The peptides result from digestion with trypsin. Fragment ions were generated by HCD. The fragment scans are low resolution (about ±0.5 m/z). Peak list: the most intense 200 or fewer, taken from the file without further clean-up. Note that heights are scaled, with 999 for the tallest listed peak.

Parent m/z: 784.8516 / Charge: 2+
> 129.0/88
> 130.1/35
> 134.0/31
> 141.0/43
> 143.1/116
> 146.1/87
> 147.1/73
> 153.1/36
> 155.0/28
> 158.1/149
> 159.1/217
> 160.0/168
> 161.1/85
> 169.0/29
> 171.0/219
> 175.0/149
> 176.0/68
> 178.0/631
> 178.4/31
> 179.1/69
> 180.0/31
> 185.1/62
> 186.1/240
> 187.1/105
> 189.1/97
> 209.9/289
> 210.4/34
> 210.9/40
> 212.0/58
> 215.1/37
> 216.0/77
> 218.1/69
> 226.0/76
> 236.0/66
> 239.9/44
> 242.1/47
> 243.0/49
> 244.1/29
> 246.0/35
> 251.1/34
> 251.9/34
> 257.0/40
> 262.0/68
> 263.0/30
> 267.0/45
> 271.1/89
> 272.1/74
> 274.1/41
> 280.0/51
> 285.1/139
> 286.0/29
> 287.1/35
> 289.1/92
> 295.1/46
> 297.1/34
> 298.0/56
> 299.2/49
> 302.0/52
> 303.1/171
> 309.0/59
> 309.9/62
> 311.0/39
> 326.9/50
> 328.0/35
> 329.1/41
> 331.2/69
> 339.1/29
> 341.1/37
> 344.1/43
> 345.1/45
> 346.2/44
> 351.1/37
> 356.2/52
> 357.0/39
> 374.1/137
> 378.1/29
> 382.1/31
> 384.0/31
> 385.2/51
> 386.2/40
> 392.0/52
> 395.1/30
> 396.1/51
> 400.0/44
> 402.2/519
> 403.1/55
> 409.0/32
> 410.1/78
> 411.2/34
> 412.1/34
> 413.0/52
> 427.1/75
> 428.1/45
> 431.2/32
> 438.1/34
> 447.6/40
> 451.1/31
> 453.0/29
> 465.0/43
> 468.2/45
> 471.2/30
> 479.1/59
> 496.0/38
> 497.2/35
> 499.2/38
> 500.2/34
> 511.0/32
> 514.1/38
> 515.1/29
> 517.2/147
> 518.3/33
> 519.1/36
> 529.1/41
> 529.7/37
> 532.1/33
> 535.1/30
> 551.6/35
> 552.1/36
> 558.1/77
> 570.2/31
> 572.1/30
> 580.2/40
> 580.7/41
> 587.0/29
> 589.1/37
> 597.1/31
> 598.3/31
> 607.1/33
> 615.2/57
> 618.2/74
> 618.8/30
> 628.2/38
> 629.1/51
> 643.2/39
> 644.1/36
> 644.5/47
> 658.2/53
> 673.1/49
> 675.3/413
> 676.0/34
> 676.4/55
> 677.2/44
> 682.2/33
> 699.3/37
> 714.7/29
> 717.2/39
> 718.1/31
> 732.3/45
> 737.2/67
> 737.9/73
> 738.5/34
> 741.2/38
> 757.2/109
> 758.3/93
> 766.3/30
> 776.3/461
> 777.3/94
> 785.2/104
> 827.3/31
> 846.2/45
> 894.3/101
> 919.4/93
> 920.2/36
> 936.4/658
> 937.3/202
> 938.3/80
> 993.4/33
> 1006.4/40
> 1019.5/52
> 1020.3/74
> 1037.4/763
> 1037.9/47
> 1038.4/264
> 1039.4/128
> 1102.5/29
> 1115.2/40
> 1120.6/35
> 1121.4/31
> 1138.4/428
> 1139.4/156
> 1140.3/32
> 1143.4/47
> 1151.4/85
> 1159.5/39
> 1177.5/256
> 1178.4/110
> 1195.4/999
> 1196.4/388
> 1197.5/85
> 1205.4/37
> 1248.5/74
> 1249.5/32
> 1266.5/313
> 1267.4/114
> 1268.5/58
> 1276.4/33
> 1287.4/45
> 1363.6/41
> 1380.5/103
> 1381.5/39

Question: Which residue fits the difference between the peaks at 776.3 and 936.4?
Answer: The residue mass of cysteine (C) with carbamidomethylation is 160.0, which matches the gap of 160.1.

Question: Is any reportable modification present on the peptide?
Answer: Yes. To be listed: carbamidomethylation on C8.

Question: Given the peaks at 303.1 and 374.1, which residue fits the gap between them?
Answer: Delta = 71.0; match: alanine (A) (residue mass 71.0).

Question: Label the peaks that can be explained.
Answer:
* 1195.4 = y11
* 1037.4 = y9
* 936.4 = y8
* 402.2 = y3
* 776.3 = y7
* 1138.4 = y10
* 675.3 = y6
* 1196.4 = y11 13C
* 1266.5 = y12
* 1177.5 = y11-H2O
* 171.0 = b2-H2O
* 937.3 = y8 13C
* 303.1 = b3
* 1139.4 = y10 13C
* 158.1 = y1-NH3
* 175.0 = y1
* 517.2 = y4
* 285.1 = b3-H2O
* 374.1 = b4
* 1267.4 = y12 13C
* 1380.5 = y13
* 894.3 = b9
* 189.1 = b2
* 777.3 = y7 13C
* 919.4 = y8-NH3
* 289.1 = y2
* 271.1 = y2-H2O
* 618.2 = y5
* 1248.5 = y12-H2O
* 615.2 = b7-H2O
* 658.2 = y6-NH3
* 1381.5 = y13 13C
* 499.2 = y4-H2O
* 920.2 = y8-NH3 13C
* 518.3 = y4 13C
* 532.1 = b6

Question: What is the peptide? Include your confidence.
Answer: STNAGTTC(cam)TGTDLNR
Est. probability: 99%

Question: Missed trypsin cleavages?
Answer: Missed sites: 0.

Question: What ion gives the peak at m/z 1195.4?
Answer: Assignment for m/z 1195.4: y11, i.e. the last 11 residues (GTTCTGTDLNR), charge 1+.

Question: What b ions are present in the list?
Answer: b2, b3, b4, b6 and b9.